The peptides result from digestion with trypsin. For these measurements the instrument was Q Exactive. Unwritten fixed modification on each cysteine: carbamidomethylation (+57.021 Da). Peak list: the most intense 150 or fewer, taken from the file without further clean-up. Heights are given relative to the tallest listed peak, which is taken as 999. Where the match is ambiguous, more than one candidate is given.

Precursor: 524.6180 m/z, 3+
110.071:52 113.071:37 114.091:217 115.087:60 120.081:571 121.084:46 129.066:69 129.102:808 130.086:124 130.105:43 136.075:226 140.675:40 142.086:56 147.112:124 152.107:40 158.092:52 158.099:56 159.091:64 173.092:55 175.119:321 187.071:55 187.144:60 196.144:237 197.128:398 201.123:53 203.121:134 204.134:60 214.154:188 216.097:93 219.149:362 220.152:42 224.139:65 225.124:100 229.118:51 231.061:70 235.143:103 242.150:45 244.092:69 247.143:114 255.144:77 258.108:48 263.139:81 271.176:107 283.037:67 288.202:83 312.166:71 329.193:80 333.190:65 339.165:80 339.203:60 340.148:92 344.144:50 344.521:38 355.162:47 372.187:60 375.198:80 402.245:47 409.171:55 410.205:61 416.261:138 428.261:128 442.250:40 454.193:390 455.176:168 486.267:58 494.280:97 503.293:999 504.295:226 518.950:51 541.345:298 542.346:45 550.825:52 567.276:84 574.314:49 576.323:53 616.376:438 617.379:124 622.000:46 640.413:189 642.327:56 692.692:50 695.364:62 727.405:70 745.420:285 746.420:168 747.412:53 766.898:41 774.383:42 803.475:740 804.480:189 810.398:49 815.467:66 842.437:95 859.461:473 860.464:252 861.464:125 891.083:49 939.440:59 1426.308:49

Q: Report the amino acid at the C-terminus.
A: Arginine [R].

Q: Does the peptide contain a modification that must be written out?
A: No modification to report.

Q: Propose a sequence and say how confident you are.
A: QLDDLKNELSQLR
Posterior probability: 0.99

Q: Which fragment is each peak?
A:
y1-NH3+	158.092
y1+	175.119
a2+	214.154
b2-H2O+	224.139
b2-NH3+	225.124
b2+	242.150
y2-NH3+	271.176
y2+	288.202
b3-H2O+	339.165
b3-NH3+	340.148
internal LDD	344.144
internal KNE	372.187
y3+	416.261
b4-H2O+	454.193
b4-NH3+	455.176
y4-NH3+	486.267
y8++	494.280
y4+	503.293
y4+ M+1	504.295
y9++	550.825
b5-H2O+	567.276
y5+	616.376
y5+ M+1	617.379
b6-H2O+	695.364
y6-H2O+	727.405
y6+	745.420
y6+ M+1	746.420
b7-NH3+	810.398
y7-NH3+	842.437
y7+	859.461
y7+ M+1	860.464
y7+ M+2	861.464
b8-NH3+	939.440